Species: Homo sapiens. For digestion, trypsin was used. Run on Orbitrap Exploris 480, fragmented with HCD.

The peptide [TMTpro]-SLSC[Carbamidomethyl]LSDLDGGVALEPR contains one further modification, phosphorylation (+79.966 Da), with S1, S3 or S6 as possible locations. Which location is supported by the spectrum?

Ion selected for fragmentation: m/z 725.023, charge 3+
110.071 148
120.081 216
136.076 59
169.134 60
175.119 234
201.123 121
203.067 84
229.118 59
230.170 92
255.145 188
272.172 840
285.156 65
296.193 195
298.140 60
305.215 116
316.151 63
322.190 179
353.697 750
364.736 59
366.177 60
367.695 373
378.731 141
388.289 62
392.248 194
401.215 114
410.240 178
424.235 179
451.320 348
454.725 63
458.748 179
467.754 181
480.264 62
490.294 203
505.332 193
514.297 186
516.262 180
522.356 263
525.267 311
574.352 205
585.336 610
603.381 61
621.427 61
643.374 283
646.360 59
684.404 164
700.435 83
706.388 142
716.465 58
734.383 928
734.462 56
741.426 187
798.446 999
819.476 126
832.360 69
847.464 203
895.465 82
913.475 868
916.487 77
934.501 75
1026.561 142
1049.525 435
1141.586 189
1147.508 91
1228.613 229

Ion(s) b1 at 392.248 and b2 at 505.332: match for S3, no match for S1. Putting the modification on S3 matches b4 at 832.360 and y12 at 1228.613; putting it on S6 does not. The modification is on S3: [TMTpro]-SLS[Phospho]C[Carbamidomethyl]LSDLDGGVALEPR.

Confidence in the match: very high
Assigned peaks: y8 798.446, b4-H3PO4 734.383, y9 913.475, y2 272.172, y5 585.336, b7-H3PO4 1049.525, y1 175.119, y12 1228.613, b3-H3PO4 574.352, b5-H3PO4 847.464, b1 392.248, b2 505.332, y11 1141.586, y2-NH3 255.145, y7 741.426, y4 514.297, y6 684.404, y10 1026.561, LS internal 201.123, cleaved tag 305.215, y3 401.215, b7 1147.508, SD internal 203.067, y9-H2O 895.465, b6-H3PO4 934.501, b4 832.360, GGVA internal 285.156, LSD internal 316.151, LSD-H2O internal 298.140, DL internal 229.118